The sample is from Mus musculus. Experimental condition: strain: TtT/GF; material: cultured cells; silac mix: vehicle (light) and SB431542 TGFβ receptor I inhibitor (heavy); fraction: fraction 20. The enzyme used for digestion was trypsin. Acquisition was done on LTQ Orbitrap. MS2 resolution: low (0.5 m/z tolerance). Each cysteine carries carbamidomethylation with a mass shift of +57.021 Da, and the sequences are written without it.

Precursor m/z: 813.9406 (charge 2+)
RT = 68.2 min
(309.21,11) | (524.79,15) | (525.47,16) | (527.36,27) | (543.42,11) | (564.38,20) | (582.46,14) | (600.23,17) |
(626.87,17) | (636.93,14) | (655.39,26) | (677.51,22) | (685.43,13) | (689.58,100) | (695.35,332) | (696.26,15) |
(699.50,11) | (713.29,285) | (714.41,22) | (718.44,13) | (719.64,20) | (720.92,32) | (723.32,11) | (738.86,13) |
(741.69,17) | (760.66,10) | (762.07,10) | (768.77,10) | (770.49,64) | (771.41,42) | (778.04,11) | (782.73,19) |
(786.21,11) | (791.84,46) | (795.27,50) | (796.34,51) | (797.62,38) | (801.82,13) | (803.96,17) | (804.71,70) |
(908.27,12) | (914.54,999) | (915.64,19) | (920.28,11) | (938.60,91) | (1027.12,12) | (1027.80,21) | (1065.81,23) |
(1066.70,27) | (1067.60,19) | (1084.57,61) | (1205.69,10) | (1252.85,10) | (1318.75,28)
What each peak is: y15 2+ at 655.39 | y7 at 689.58 | b8-H2O at 695.35 | b8-H2O iso1 at 696.26 | b8 at 713.29 | b8 iso1 at 714.41 | y16 2+ at 720.92 | y10 at 914.54 | y10 iso1 at 915.64 | b11 at 938.60 | y11 at 1027.80 | y12-H2O at 1066.70 | y12 at 1084.57 | b15 at 1318.75
First choice: GEMGPAGIPGAPGLIGAR[+6.0201]
Estimated confidence: high, 99%
Molecular formula: C64[13C]6H117N21O21S | Share of listed intensity explained: 71% | Cleavages seen: 7 of 17 | Source protein: Collagen alpha-1(III) chain (Col3a1, P08121) | Stretches of unproven order: G1-E2, G4-A6, P9-A11, P12-I15, G16-R18